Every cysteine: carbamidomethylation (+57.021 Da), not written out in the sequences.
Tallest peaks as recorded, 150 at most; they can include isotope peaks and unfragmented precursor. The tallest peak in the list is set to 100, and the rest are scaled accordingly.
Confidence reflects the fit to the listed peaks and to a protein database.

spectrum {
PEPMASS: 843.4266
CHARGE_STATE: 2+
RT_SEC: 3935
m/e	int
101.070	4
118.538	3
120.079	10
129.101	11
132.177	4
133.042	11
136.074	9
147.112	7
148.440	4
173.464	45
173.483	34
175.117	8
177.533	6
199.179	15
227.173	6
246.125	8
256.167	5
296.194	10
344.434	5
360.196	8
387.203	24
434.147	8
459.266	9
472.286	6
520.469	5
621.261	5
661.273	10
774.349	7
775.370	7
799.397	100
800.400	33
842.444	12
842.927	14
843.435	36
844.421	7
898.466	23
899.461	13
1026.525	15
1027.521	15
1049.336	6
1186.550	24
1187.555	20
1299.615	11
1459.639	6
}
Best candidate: IICLCQVPQDVANR
Confidence: high, 99%
Mods: only the fixed ones; Calculated monoisotopic mass: 1684.8389 Da; Error: -0.1 ppm; Explained intensity: 53%; Backbone bonds with an ion: 9 of 13; Source protein: Alanine--tRNA ligase (AARS, A0A498MDH5); Taxon: Labeo rohita; Precursor neutral mass: 1684.839 Da
Fragment annotation:
y(7) 799.40
y(7) M+1 800.40
b(3) 387.20
y(10) 1186.55
y(8) 898.47
y(10) M+1 1187.56
y(9) 1026.53
y(9) M+1 1027.52
a(2) 199.18
y(8) M+1 899.46
C(cam) immonium 133.04
y(4) 459.27
int(CLC) 434.15
y(3) 360.20
y(1) 175.12
b(2) 227.17
Q immonium 101.07

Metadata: The material is from Labeo rohita. Sample conditions: material: intestine tissue; treatment: vehicle (PBS injection); time: 48 hours post infection. The peptides result from digestion with trypsin. The spectra come from Orbitrap Fusion, and fragmentation was by HCD.